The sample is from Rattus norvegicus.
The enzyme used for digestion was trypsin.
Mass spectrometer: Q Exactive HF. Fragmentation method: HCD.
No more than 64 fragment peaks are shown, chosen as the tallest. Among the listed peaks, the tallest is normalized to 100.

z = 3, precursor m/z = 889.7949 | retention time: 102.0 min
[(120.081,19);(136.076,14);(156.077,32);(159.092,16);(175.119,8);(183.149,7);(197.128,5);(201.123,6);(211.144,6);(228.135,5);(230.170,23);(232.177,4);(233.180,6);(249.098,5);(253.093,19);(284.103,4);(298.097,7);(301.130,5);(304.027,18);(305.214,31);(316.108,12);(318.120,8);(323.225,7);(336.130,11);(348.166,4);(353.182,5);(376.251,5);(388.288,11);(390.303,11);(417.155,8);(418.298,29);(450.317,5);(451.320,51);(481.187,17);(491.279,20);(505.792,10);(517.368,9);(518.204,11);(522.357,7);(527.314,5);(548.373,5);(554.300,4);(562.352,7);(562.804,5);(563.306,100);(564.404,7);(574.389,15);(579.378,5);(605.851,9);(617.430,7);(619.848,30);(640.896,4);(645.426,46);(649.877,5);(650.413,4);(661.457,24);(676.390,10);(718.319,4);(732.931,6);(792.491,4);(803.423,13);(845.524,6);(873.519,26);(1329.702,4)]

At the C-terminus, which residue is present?
H (histidine).

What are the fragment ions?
{"156.08": "y1+", "316.11": "y2+", "417.16": "y3+", "518.20": "y4+", "718.32": "y6+", "418.30": "b1+", "517.37": "b2+", "574.39": "b3+", "645.43": "b4+", "873.52": "b6+", "505.79": "b7++", "563.31": "b8++", "619.85": "b9++", "676.39": "b10++", "732.93": "b11++", "298.10": "y2-H2O+", "554.30": "b8-H2O++", "390.30": "a1+", "617.43": "a4+", "845.52": "a6+", "201.12": "TV internal", "228.14": "VGA internal", "253.09": "HD internal", "301.13": "WN internal", "481.19": "PMHD internal", "159.09": "W immonium", "305.21": "tag ion"}

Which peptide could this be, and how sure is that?
1. [TMTpro]-IVGAPMHDLLLWNNATVTTC[Carbamidomethyl]H: confident, 99%

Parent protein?
C-1-tetrahydrofolate synthase, cytoplasmic (Mthfd1, P27653), residues 176 to 196.

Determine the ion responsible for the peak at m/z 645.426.
The signal at m/z 645.426 corresponds to b4+, namely the first 4 residues (IVGA), charge 1+.

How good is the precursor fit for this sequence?
Calculated m/z 889.7951 implies an error of -0.2 ppm.